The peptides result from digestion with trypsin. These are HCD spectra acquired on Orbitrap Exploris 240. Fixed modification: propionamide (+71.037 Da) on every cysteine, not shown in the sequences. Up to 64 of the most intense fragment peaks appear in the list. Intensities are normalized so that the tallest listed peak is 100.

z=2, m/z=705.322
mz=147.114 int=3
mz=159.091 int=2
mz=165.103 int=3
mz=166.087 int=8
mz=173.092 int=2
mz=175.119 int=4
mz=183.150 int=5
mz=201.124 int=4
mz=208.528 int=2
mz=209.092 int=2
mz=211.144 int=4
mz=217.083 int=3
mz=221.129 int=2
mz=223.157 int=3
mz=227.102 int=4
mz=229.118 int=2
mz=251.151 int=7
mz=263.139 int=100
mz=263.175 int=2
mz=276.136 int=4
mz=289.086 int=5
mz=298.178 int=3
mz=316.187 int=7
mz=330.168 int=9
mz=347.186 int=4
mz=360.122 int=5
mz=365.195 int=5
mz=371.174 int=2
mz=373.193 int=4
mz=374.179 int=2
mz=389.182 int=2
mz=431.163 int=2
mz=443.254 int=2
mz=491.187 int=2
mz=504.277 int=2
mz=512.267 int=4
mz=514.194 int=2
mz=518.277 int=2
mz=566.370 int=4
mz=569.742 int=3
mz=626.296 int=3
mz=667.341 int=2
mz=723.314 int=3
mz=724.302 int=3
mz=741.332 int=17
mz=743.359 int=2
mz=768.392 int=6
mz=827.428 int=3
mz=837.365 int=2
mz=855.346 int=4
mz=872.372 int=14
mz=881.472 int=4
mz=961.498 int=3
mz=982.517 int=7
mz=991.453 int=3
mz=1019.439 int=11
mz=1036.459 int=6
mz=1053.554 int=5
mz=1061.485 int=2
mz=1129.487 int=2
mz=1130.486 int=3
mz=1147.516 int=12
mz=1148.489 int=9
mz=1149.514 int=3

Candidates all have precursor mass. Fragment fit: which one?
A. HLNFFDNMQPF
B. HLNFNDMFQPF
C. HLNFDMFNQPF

The answer is B. A count of matched b and y ions gives 8 for A, 11 for B and 7 for C.

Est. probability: 90%
Peak annotations:
y1	166.087
y2	263.139
b2	251.151
b3	365.195
b4	512.267
b5	626.296
b6	741.332
b6++	371.174
b7	872.372
b8	1019.439
b9	1147.516
b3-H2O	347.186
b6-H2O	723.314
b6-NH3	724.302
b7-NH3	855.346
b9-H2O	1129.487
b9-NH3	1130.486
a2	223.157
a8	991.453
int(FQ)	276.136
int(NFND)	491.187